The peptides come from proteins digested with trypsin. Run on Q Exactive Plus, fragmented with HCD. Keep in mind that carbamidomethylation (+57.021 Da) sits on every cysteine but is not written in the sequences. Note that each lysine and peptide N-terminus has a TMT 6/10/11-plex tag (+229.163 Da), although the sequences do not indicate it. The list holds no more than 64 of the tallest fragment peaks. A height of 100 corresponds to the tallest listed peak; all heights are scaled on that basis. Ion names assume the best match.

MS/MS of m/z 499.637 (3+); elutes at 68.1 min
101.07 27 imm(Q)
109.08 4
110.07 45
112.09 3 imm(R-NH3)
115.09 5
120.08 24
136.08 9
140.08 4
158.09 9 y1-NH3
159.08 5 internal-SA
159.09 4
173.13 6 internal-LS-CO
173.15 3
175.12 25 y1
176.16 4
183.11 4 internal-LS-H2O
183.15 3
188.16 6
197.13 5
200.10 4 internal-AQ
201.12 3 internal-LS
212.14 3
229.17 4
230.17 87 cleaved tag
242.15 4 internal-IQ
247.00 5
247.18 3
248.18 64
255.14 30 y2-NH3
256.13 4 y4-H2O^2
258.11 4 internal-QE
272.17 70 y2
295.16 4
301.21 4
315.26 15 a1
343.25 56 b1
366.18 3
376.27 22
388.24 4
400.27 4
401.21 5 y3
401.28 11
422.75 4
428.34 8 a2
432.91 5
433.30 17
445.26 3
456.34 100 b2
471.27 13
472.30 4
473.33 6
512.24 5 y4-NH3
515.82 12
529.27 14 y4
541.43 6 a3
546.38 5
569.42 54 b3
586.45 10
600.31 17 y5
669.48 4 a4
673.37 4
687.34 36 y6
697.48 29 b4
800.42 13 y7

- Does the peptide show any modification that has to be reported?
  None to report.

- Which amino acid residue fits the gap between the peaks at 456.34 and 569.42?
  Delta = 113.08; match: leucine or isoleucine (L/I) (residue mass 113.08).

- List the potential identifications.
    IIIQLSAQEPR (prob. 99%)

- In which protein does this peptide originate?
  Alpha-mannosidase 2 (Man2a1, P27046), residues 638 to 648.

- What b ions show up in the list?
  b1, b2, b3 and b4.